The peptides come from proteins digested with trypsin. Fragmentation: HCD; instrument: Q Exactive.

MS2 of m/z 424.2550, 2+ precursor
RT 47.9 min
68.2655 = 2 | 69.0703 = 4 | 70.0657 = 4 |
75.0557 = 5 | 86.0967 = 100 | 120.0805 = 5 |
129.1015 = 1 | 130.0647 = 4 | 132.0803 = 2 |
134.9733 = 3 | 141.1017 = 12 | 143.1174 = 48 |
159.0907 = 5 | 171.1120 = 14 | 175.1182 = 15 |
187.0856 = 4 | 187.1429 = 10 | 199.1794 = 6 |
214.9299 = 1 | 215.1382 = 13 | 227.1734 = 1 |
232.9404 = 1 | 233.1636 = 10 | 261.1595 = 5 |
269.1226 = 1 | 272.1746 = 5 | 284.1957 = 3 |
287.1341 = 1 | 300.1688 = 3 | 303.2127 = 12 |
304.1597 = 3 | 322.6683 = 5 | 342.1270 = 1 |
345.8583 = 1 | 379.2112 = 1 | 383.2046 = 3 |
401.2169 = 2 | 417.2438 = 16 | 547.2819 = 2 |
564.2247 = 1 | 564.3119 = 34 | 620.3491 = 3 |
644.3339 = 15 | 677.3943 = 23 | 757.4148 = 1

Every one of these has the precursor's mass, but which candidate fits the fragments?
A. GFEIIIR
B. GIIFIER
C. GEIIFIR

The answer is B. Ion matches (b and y): 1 for A, 7 for B and 1 for C.

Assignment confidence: 99%
Marked peaks: immonium L/I 86.0967 | immonium F 120.0805 | a2 143.1174 | b2 171.1120 | y1 175.1182 | int II-CO 199.1794 | int II 227.1734 | int IF-CO 233.1636 | int IF 261.1595 | b3 284.1957 | y2-NH3 287.1341 | y2 304.1597 | y3 417.2438 | y4-NH3 547.2819 | y4 564.3119 | y5 677.3943